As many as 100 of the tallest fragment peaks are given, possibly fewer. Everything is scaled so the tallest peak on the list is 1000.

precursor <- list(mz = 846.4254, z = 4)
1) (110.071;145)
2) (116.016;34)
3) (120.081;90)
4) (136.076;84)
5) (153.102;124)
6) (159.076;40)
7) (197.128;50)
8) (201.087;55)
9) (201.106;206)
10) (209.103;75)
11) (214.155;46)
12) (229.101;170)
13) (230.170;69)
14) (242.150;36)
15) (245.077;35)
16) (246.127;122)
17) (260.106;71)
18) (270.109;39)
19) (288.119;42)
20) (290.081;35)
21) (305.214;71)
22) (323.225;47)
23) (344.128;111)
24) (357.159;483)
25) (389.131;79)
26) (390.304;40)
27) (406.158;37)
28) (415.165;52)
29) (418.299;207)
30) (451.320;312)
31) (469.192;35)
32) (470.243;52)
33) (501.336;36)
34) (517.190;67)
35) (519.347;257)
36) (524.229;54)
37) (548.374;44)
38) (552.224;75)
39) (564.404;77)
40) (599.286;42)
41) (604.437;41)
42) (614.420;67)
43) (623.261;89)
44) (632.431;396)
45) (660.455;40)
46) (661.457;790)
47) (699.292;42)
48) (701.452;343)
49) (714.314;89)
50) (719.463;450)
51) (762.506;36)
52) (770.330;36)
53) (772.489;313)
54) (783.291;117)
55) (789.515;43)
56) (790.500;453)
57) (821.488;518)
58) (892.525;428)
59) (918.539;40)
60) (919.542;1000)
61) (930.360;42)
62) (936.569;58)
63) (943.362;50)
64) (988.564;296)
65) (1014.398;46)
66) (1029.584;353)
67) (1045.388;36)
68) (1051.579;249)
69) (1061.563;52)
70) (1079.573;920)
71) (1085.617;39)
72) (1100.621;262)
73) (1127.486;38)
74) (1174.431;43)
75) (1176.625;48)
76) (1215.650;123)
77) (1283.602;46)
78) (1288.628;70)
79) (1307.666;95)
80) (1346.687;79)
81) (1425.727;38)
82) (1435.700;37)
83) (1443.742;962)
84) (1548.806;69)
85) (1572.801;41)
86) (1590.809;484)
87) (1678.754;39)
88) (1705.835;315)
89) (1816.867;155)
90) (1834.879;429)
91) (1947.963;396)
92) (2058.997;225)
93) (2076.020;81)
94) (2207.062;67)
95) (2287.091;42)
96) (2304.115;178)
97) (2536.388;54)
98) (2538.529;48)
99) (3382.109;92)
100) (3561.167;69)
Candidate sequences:
1) (tmtpro)-LTISAEC(cam)PMQLEDFPMDAHAC(cam)PLK(tmtpro) | 99%
PTMs: a TMTpro tag on the N-terminus, carbamidomethylation on C7, carbamidomethylation on C21 and a TMTpro tag on K24 | Monoisotopic mass: 3381.6727 Da | Matched intensity: 87% | Bonds covered: 23 of 23 | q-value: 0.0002 | Protein match: Gamma-aminobutyric acid receptor subunit alpha-5 (Gabra5, P19969) | Observed mass: 3381.672 Da | Order not fixed by the main ion series: none
Peak labels: b6 919.54, y10 1443.74, b7 1079.57, y3 661.46, y4 821.49, y11 1590.81, internal PMQ 357.16, b5 790.50, b4 719.46, y13 1834.88, y5 892.53, b3 632.43, y14 1947.96, y6 1029.58, b4-18 701.45, y12 1705.84, b5-18 772.49, y1 451.32, y7 1100.62, b2 519.35, a7 1051.58, y15-17 2059.00, b1 418.30, internal PM-28 201.11, y17 2304.12, internal PM 229.10, y13-18 1816.87, imm. H 110.07, y8 1215.65, internal PMD 344.13, b9 1307.67, imm. F 120.08, internal PMQLED 714.31, internal PMDAHA 623.26, y15 2076.02, internal C(cam)PM 389.13, y9 1346.69, y2 564.40, internal PMDAH 552.22, internal AH 209.10, whole tag 305.21, internal MQ 260.11, b11 1548.81, internal C(cam)PMQ 517.19, b3-18 614.42, y16 2207.06, internal AE 201.09, internal PMDA 415.17, internal PMQL 470.24, b7-18 1061.56, b8 1176.63, internal QL-28 214.16, y17-17 2287.09, internal SAE 288.12, internal PMQLE 599.29, y11-18 1572.80, a3 604.44, internal SA 159.08, a1 390.30, internal SAE-18 270.11, y10-18 1425.73, b2-18 501.34, a5 762.51, internal QL 242.15, internal EC(cam) 290.08, internal ED 245.08

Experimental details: Taxonomy: Rattus norvegicus. Young adult (8 weeks) and aged (70 weeks) rats received ethanol or water by gavage every other day ten times, then were tested for spatial memory and behavioral flexibility. Hippocampal proteomes and phosphoproteomes were compared between ethanol- and water-treated rats within each age group using TMTpro multiplexing, with one plex per age group fractionated into many runs. The sample: material: hippocampus; time: young adult (8 weeks old at start); tmt mix: ethanol gavage and water gavage rats; fraction: 1. Proteolysis was carried out with trypsin. The data come from Q Exactive HF.